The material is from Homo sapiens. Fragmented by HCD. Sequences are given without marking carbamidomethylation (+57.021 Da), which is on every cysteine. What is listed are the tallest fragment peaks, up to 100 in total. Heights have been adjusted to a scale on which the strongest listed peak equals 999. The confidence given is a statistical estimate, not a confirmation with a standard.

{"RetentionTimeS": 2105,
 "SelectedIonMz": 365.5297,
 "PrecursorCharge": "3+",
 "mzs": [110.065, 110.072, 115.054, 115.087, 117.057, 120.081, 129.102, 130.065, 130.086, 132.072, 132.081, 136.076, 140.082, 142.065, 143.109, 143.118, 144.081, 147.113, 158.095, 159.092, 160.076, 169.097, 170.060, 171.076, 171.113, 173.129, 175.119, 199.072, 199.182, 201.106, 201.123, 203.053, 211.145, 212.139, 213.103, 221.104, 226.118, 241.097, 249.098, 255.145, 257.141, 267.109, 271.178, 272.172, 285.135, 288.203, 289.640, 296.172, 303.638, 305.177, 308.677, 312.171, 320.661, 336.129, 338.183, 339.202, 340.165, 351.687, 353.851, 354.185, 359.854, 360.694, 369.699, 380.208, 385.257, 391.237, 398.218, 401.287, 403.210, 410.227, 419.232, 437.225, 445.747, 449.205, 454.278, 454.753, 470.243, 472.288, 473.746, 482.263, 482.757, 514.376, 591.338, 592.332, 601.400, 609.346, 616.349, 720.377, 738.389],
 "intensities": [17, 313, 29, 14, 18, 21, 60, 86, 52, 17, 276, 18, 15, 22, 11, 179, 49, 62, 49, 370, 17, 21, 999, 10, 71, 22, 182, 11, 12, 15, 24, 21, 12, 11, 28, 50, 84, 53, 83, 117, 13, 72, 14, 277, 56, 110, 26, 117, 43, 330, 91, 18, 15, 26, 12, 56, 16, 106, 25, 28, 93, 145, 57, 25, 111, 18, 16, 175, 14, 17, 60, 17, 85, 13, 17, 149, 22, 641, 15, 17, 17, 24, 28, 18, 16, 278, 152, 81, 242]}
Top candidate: WAVEHSLPR (99%)
Error: +0.4 ppm
Matched intensity: 56%
Bond coverage: 8 of 8
Taxon: Homo sapiens
Order not shown by the fragments: none
Peaks accounted for:
472.288  y4
159.092  immonium W
305.177  y5²⁺
110.072  immonium H
609.346  y5
272.172  y2
738.389  y6
175.119  y1
143.118  int(AV-CO)
454.753  y8²⁺
360.694  y6-H2O²⁺
255.145  y2-NH3
296.172  y5-H2O²⁺
385.257  y3
359.854  parent-NH3³⁺
445.747  y8-H2O²⁺
249.098  int(EH-H2O)
720.377  y6-H2O
267.109  int(EH)
171.113  int(AV)
419.232  y7²⁺
369.699  y6²⁺
158.095  y1-NH3
591.338  y5-H2O
201.123  int(SL)
173.129  int(SL-CO)
454.278  y4-H2O
410.227  y7-H2O²⁺
338.183  int(HSL)
211.145  int(LP)